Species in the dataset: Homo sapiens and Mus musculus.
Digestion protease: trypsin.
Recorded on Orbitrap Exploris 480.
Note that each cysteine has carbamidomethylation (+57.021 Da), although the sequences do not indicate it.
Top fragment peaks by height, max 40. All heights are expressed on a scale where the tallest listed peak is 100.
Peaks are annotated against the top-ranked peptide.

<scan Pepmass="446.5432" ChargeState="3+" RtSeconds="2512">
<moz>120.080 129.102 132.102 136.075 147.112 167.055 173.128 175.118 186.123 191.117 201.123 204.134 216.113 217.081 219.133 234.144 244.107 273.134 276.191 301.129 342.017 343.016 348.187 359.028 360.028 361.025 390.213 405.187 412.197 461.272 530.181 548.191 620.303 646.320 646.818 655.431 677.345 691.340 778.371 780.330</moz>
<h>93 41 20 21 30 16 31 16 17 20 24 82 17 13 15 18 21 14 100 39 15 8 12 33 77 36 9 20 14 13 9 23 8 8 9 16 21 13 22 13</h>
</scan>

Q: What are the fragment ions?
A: y1-H2O at 129.102, b2 at 301.129, y1 at 147.112, b4 at 548.191, imm Y at 136.075, y6 at 677.345, y2 at 234.144, a2 at 273.134, y4 at 461.272, y3 at 348.187, b4-H2O at 530.181

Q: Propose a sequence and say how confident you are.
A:
- HYSCISELNSK 99%

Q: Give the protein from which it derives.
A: Syndetin (VPS50, Q96JG6, Homo sapiens), residues 215 to 225 (not unique: other genes encoding it, 1).

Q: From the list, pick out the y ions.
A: y1, y2, y3, y4 and y6.